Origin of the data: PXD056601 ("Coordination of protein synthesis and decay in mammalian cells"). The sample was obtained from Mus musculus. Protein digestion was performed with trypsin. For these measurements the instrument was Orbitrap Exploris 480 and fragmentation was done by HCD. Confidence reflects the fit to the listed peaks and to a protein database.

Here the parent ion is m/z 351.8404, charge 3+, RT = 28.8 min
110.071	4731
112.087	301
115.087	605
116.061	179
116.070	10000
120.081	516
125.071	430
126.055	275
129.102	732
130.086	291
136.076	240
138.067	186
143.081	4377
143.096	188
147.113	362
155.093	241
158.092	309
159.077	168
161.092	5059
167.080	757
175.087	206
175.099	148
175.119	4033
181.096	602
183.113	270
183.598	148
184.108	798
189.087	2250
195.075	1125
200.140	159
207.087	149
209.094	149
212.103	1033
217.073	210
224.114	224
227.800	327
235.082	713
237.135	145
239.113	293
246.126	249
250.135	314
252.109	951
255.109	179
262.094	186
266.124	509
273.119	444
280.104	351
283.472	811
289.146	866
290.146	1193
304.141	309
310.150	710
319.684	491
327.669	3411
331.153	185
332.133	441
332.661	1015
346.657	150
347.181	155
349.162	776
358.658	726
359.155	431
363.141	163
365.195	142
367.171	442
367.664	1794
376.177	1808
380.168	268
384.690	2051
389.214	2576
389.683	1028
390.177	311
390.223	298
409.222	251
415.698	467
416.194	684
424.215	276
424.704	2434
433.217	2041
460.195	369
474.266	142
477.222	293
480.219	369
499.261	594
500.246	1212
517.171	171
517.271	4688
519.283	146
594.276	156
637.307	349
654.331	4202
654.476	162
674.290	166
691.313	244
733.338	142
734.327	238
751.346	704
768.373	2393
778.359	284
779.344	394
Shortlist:
#1 STPNHQVDR (99%)
Modifications: none | Chemical formula: C42H68N16O16 | Theoretical neutral mass: 1052.4999 Da | Cleavages seen: 7 of 8 | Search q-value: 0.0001 | Protein match: Epidermal growth factor receptor kinase substrate 8 (Eps8, Q08509) | Position in protein: 514-522 | Organism: Mus musculus | Residues the ladder does not order: S1-T2
Assignments:
a2: 161.092
H immonium: 110.071
y4: 517.271
y5: 654.331
y1: 175.119
y5++: 327.669
y3: 389.214
y7-NH3++: 424.704
y6: 768.373
b2: 189.087
y6++: 384.690
y7++: 433.217
y6-NH3++: 376.177
y4-NH3: 500.246
y2: 290.146
internal PN: 212.103
internal NH: 252.109
y7+++: 289.146
internal PN-CO: 184.108
internal PNH: 349.162
y6-NH3: 751.346
y4-H2O: 499.261
internal HQ: 266.124
y2-NH3: 273.119
internal HQVD: 480.219
y5-NH3: 637.307
y4-H2O++: 250.135
y1-NH3: 158.092
R-NH3 immonium: 112.087
internal PNHQ: 477.222
y7-H2O++: 424.215
internal NHQ: 380.168
internal PNHQVD: 691.313
internal NH-CO: 224.114
internal HQV: 365.195